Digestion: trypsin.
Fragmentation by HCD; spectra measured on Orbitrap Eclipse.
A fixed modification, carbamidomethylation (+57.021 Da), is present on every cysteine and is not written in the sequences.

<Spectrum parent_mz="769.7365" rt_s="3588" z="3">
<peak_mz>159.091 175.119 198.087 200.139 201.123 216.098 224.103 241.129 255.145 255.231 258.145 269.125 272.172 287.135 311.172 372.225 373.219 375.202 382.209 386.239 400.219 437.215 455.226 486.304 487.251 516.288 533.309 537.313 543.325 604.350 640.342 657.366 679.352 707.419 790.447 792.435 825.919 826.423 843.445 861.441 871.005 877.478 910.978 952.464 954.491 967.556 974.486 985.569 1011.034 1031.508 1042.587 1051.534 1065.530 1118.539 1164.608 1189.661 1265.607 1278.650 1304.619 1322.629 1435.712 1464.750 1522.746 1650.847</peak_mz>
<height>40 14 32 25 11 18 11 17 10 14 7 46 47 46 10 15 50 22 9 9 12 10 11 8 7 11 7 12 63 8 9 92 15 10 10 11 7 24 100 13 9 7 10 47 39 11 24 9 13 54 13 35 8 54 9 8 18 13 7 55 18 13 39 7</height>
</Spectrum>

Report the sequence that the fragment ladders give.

Precursor m/z 769.7365, charge 3+, neutral mass 2306.188 Da.

y series read C-terminus first; origin at water plus a proton (19.018):
y1 175.119: +156.101 = R
y2 272.172: +97.053 = P
y3 373.219: +101.047 = T
y4 486.304: +113.085 = L/I
y5 543.325: +57.021 = G
y7 843.445: +300.120 = possibly H + Y, or N + W
y8 974.486: +131.041 = M
y9 1031.508: +57.022 = G
y10 1118.539: +87.031 = S
y11 1265.607: +147.068 = F
y12 1322.629: +57.022 = G
y13 1435.712: +113.083 = L/I
y14 1522.746: +87.034 = S
Whole peptide (MH+) minus the last y ion: 784.45 = a stretch of undetermined residues

b ions: N-terminus first, starting mass one proton (1.007):
b(n) 216.098: +215.091 = possibly N + T, or Q + S
b(n) 287.135: +71.037 = A
b(n) 400.219: +113.084 = L/I
b(n) 487.251: +87.032 = S
b(n) 985.569: +498.318 = a stretch of undetermined residues
b(n) 1042.587: +57.018 = G
b(n) 1189.661: +147.074 = F
b(n) 1464.750: +275.089 = possibly M(+15.99) + Q

The complement of y 1522.746 lies 298.21 from b 487.251: a stretch of undetermined residues

From these steps alone: [215.091 Da]ALS[298.21 Da]SLGFSGM[300.120 Da]GLTPR. L = Leu or Ile.

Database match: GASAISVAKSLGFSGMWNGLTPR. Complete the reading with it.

Gap 215.091 -> GAS (215.091)
Gap 298.21 -> VAK (298.200)
Gap 300.120 -> WN (300.122)
Whole peptide: calculated 2306.184 Da, measured 2306.188.

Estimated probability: 0.99
Assigned peaks:
mz,ion
175.119,y1
272.172,y2
373.219,y3
486.304,y4
543.325,y5
843.445,y7
974.486,y8
1031.508,y9
1118.539,y10
1265.607,y11
1322.629,y12
1435.712,y13
1522.746,y14
861.441,y16²⁺
910.978,y17²⁺
954.491,y18²⁺
1011.034,y19²⁺
216.098,b3
287.135,b4
400.219,b5
487.251,b6
985.569,b11
1042.587,b12
1189.661,b13
1464.750,b16
825.919,b17²⁺
255.145,y2-NH3
640.342,y6-NH3
826.423,y7-NH3
1304.619,y12-H2O
198.087,b3-H2O
269.125,b4-H2O
382.209,b5-H2O
967.556,b11-H2O
372.225,a5
200.139,internal AK
201.123,internal IS
258.145,internal SVA
386.239,internal SVAK
159.091,imm. W